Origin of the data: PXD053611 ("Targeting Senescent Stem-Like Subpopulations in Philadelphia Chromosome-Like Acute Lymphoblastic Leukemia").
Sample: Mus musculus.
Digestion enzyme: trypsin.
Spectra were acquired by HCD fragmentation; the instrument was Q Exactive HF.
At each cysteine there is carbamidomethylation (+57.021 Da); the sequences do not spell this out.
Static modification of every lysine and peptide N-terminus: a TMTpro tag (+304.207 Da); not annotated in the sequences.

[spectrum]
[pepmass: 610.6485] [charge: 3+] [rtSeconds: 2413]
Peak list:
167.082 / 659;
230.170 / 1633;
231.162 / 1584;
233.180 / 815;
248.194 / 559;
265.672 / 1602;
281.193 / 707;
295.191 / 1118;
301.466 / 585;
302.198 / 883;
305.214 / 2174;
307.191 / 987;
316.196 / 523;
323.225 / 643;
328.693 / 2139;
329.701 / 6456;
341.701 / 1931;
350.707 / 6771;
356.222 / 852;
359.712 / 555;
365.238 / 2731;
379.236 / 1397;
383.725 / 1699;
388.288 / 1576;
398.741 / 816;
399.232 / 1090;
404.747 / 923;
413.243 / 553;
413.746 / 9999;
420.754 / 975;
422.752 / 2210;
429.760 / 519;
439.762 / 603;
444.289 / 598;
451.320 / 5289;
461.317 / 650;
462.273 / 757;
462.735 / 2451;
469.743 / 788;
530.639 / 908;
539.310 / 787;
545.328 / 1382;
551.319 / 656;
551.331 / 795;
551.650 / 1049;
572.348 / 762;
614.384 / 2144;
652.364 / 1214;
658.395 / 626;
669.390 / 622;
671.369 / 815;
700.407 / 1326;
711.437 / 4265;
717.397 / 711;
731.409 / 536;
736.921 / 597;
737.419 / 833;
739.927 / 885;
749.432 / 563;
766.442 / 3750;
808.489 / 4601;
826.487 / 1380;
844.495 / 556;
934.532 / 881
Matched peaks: no ion series assigned
Hits: unknown